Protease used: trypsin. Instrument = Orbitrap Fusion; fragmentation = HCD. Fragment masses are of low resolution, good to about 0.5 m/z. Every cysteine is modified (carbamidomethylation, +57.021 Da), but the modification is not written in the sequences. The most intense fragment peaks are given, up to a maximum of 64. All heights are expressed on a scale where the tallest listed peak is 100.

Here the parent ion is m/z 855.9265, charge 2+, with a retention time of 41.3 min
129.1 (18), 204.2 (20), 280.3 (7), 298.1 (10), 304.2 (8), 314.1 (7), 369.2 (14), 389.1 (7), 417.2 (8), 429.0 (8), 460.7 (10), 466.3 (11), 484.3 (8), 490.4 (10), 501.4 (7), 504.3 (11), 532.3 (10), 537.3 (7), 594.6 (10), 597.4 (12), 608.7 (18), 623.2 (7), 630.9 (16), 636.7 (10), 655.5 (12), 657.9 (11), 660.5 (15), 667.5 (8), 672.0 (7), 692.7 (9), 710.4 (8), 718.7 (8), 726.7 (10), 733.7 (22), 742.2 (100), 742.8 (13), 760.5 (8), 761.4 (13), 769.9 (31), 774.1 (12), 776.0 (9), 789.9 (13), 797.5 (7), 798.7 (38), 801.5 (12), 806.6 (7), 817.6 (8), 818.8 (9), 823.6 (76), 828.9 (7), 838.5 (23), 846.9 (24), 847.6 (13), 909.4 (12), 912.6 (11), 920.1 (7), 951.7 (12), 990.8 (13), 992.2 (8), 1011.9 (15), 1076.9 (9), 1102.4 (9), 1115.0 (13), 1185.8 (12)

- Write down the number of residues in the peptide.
  The peptide has 16 residues.

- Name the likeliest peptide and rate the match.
  DLPAEAYKPAPNRDGP [secure, 99%]

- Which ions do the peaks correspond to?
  [(655.5, "y6"), (726.7, "y7"), (823.6, "y8"), (951.7, "y9"), (1185.8, "y11"), (742.2, "y14(2+)"), (597.4, "b6"), (760.5, "b7"), (769.9, "b14(2+)"), (806.6, "y8-17"), (798.7, "y15(2+) or b15(2+)"), (846.9, "parent-18(2+)")]

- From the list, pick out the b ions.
  b6, b7 and b14.

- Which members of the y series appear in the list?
  y6, y7, y8, y9, y11 and y14.

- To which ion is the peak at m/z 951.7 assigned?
  m/z 951.7 is assigned as y9, that is, the last 9 residues (KPAPNRDGP), charge 1+.

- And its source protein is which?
  Cellulose biosynthesis protein BcsN (bcsN, A0AAX3WIP8), residues 322 to 337 (not unique: other genes encoding it, 1).